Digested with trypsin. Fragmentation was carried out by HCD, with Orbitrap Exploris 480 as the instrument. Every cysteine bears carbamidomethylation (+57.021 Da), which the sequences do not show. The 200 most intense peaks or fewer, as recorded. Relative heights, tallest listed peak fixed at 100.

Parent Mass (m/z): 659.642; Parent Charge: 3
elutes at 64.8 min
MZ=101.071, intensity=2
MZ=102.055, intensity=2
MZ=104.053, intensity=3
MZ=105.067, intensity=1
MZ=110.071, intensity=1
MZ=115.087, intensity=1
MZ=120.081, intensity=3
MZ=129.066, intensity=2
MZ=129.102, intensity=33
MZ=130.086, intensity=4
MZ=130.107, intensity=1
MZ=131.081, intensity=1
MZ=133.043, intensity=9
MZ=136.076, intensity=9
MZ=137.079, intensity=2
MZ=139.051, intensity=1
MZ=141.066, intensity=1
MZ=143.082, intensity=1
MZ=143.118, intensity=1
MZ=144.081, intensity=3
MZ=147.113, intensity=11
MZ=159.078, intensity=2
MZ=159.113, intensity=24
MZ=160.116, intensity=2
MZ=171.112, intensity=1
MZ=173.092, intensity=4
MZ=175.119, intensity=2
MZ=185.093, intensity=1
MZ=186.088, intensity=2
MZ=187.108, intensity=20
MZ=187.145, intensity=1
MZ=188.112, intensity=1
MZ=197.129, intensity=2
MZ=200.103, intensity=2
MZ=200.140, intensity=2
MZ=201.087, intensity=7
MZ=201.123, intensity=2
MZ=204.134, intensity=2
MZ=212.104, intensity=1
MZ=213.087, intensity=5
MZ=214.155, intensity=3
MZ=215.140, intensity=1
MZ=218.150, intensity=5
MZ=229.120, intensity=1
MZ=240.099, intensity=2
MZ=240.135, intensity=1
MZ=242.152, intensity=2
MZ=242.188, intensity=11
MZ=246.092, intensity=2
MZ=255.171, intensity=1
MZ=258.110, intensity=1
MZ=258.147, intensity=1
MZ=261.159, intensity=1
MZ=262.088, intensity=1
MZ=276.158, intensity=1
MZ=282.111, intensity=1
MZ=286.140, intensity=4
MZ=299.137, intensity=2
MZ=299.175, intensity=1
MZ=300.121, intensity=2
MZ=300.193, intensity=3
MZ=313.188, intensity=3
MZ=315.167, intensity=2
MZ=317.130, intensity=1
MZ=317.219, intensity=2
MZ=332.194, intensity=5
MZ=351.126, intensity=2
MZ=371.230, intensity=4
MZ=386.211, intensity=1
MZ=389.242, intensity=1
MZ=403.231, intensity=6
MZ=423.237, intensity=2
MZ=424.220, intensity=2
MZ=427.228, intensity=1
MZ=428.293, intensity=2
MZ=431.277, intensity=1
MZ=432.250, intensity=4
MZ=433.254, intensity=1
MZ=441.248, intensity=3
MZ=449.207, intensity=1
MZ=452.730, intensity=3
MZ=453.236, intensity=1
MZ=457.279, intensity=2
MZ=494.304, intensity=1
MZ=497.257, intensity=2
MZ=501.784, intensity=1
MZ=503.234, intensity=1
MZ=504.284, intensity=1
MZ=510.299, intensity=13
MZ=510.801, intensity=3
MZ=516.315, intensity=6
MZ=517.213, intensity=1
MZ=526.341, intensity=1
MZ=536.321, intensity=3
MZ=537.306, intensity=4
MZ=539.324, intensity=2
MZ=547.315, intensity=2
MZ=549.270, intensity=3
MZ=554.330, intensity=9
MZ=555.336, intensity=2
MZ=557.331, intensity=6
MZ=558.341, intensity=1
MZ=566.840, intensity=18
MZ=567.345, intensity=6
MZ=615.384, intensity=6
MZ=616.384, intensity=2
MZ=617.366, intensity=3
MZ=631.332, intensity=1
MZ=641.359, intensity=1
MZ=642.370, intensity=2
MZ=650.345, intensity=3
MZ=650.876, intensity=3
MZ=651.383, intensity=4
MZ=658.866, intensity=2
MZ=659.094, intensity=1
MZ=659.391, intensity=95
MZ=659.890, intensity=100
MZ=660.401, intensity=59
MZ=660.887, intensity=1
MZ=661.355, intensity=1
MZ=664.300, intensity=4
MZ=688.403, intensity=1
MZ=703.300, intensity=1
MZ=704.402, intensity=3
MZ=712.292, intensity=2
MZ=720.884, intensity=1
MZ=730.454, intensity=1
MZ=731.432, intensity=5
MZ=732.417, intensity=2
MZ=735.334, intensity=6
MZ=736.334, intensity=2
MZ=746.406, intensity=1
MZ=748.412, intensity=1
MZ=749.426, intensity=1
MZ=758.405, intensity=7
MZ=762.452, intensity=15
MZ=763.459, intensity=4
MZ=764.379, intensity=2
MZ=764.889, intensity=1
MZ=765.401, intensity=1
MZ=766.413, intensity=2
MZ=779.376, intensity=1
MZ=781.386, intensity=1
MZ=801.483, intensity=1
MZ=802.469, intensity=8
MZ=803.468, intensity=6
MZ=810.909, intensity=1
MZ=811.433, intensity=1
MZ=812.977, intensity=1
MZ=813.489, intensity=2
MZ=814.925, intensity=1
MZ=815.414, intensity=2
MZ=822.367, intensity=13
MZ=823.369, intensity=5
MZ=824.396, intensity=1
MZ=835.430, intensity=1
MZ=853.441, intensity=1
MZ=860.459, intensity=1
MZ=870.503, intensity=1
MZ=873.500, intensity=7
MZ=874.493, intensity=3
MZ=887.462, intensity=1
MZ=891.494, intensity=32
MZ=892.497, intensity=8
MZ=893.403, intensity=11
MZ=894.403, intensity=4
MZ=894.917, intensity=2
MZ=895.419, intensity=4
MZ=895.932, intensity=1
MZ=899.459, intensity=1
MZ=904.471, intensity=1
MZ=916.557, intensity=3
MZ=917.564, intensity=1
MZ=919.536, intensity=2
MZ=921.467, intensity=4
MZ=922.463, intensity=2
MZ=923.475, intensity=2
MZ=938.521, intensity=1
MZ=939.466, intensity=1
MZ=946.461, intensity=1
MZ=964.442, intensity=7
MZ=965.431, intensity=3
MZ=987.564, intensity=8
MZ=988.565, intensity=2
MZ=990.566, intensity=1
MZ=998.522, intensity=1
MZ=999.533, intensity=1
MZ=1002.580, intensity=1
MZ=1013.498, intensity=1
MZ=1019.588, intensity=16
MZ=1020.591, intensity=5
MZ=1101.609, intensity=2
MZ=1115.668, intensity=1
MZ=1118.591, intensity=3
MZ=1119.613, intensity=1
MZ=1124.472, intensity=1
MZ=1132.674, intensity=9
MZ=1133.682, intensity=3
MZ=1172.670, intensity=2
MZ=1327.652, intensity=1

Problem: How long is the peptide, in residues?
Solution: It contains 18 residues.

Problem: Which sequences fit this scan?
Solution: QLAQLPDSCAASADCLEK
Match confidence: 0.99

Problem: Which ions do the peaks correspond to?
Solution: 129.102 is y1-H2O | 822.367 is y7 | 893.403 is y8 | 147.113 is y1 | 133.043 is Imm-C(cam) | 554.330 is b5 | 964.442 is y9 | 735.334 is y6 | 823.369 is y7 M+1 | 664.300 is y5 | 894.403 is y8 M+1 | 537.306 is b5-NH3 | 130.086 is y1-NH3 | 651.383 is b6 | 371.230 is y3-H2O | 313.188 is b3 | 441.248 is b4 | 536.321 is b5-H2O | 549.270 is y4 | 214.155 is a2 | 242.152 is b2 | 424.220 is b4-NH3 | 766.413 is b7 | 102.055 is Imm-E | 101.071 is a1 | 712.292 is y13²⁺ | 555.336 is b5 M+1 | 736.334 is y6 M+1 | 423.237 is b4-H2O | 835.430 is b8-H2O | 258.147 is y2-H2O | 1124.472 is y10 | 853.441 is b8 | 130.107 is y1-H2O M+1 | 276.158 is y2 | 389.242 is y3
Further peaks fit a co-eluting peptide: SVLKEFVLANAK (2+), giving 187.108 is b2 | 218.150 is y2 | 300.193 is b3 | 332.194 is y3 | 403.231 is y4 | 516.315 is y5 | 557.331 is b5 | 615.384 is y6 | 704.402 is b6 | 762.452 is y7 | 803.468 is b7 | 891.494 is y8 | 916.557 is b8 | 1019.588 is y9 | 1132.674 is y10 | 1172.670 is b11